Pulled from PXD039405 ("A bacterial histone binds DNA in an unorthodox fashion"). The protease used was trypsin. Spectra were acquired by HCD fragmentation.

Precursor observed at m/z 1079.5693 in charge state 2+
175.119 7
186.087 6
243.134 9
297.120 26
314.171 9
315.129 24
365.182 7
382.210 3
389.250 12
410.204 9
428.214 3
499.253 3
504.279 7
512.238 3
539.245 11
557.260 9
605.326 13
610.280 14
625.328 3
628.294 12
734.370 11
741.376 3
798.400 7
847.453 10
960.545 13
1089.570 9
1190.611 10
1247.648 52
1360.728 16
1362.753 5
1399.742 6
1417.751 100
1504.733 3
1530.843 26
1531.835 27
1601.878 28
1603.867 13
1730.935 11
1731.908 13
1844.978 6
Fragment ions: {"y1": 175.119, "internal GQ": 186.087, "internal LE": 243.134, "b3-18": 297.120, "internal LEA": 314.171, "b3": 315.129, "y3": 389.250, "b4-18": 410.204, "b4": 428.214, "y4": 504.279, "b5-18": 539.245, "b5": 557.260, "y5": 605.326, "b6-18": 610.280, "b6": 628.294, "y6": 734.370, "b7": 741.376, "b8": 798.400, "y7": 847.453, "y8": 960.545, "y9": 1089.570, "y10": 1190.611, "y11": 1247.648, "y12": 1360.728, "y13-18": 1399.742, "y13": 1417.751, "y14": 1530.843, "y14 iso1": 1531.835, "y15": 1601.878, "y16": 1730.935}
First choice: EGQLEAIGLGTELLETDLTR (99%)
PTMs: none
Theoretical neutral mass: 2157.1165 Da
Error: +3.5 ppm
Matched intensity: 89%
Bond coverage: 16 of 19
Species: Bdellovibrio bacteriovorus